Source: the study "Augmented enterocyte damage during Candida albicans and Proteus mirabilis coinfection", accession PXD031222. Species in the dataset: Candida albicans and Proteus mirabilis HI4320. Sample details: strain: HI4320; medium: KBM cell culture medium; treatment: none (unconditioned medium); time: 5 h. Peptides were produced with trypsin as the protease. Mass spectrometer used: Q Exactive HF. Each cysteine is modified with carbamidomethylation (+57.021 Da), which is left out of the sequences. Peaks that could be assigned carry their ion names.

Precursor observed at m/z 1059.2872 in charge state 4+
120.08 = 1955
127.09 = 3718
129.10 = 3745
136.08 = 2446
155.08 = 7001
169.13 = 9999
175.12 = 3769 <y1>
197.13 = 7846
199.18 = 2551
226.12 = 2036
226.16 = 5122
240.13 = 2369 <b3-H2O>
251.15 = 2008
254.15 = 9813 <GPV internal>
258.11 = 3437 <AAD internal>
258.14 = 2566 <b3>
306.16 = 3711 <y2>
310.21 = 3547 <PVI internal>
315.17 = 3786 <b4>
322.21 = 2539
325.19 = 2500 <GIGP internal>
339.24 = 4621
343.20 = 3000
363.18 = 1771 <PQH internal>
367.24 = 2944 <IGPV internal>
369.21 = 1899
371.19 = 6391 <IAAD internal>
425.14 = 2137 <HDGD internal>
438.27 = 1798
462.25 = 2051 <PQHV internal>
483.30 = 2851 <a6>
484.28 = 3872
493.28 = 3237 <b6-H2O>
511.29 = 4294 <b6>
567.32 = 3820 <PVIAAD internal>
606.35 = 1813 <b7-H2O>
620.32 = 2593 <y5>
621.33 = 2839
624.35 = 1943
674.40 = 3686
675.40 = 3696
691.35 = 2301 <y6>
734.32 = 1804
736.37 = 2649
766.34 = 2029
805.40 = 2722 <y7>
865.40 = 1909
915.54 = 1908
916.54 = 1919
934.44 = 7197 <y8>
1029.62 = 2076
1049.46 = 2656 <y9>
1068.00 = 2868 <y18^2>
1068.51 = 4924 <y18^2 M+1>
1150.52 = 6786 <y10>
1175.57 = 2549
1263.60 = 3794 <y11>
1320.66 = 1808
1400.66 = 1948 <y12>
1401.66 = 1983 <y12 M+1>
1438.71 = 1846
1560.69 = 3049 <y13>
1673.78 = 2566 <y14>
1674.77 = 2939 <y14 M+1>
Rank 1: SGIGPVIAADIIHDGDVEIVKPQHVICHLTDENASINMR
Reliability: 0.90
Lower-ranked matches: none close
Mods: only the fixed ones
Elemental formula: C182H297N53O59S2
Precursor error: -2.7 ppm
Cleavages seen: 16 of 38
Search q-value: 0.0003
From protein: DNA-directed RNA polymerase subunit alpha (rpoA, B4F1K9)
Location: 105-143
Precursor neutral mass: 4233.120 Da
Residues the ladder does not order: S1-I3, P5-V6, I7-K21, P22-V25, S35-N37